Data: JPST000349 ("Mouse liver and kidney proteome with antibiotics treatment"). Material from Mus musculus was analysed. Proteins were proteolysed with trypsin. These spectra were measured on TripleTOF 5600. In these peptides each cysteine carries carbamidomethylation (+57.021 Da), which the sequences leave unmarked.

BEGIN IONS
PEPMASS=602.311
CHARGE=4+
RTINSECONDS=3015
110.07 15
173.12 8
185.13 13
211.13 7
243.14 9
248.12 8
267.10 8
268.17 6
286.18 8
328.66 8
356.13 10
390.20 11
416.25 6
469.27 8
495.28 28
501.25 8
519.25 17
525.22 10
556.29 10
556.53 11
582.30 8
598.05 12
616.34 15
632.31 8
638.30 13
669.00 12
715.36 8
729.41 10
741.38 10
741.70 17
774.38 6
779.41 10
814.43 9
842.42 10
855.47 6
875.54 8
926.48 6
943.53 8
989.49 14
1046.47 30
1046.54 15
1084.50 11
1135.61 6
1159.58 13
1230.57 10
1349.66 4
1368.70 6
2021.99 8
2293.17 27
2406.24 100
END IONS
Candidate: IATVQHEFLHALGFWHEQSR, probability 90%
PTMs: none; Molecular formula: C111H160N32O29; Calculated mass: 2405.2029 Da; Explained intensity: 33%; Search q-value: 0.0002; Protein match: Meprin A subunit beta (Mep1b, Q61847); Observed mass: 2405.215 Da; Residues the ladder does not order: Q5-E7, L9-A11, G13-W15, E17-R20
Peak labels:
110.07  H immonium
185.13  b2
268.17  b3-18
286.18  b3
328.66  y5^2+
501.25  y4-18
519.25  y4
598.05  prec-17^4+
638.30  y5-18
741.38  y18^3+
779.41  b7
926.48  b8
1046.47  y8
1159.58  y9
1349.66  y11-18
2021.99  y16
2293.17  y19